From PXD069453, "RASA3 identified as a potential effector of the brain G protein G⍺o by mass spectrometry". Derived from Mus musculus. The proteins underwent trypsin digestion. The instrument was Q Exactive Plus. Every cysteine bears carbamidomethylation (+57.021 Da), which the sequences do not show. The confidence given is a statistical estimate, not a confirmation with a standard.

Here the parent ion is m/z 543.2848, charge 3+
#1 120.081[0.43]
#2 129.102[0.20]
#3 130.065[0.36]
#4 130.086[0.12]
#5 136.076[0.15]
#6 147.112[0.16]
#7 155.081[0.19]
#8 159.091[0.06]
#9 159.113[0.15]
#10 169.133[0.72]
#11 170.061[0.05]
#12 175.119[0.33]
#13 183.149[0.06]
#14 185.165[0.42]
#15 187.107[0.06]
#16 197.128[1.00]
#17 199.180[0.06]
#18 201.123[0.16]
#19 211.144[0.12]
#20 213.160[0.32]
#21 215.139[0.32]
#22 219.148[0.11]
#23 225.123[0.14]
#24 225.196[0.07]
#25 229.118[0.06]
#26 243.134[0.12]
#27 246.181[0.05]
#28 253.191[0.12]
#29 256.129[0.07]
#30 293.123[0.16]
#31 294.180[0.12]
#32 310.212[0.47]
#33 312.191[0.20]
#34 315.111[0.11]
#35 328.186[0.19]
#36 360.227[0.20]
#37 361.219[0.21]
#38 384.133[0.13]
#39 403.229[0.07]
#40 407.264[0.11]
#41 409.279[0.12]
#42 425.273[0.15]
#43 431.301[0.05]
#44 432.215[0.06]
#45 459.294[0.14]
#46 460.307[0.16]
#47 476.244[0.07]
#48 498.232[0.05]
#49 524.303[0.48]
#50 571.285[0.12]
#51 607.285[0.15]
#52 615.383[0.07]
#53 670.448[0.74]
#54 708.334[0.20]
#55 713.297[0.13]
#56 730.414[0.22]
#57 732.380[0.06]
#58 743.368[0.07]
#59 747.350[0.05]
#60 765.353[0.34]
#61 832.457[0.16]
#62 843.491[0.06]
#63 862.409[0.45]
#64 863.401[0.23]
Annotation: 169.133 -> a(2) | 175.119 -> y(1) | 197.128 -> b(2) | 256.129 -> internal-PGT | 310.212 -> b(3) | 328.186 -> internal-LVD | 361.219 -> y(3) | 409.279 -> b(4) | 476.244 -> y(4) | 524.303 -> b(5) | 607.285 -> y(5) | 708.334 -> y(6) | 747.350 -> y(7)-H2O | 765.353 -> y(7) | 862.409 -> y(8)
Match: [+26.0157]-AVLVDLEPGTMDSVR
P(correct): 90%
Mods: an acetaldehyde adduct on the N-terminus
Calculated mass: 1626.8287 Da
Intensity explained: 39%
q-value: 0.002
Measured neutral mass: 1626.833 Da
Residues the ladder does not order: A1-V2, L6-E7, S13-V14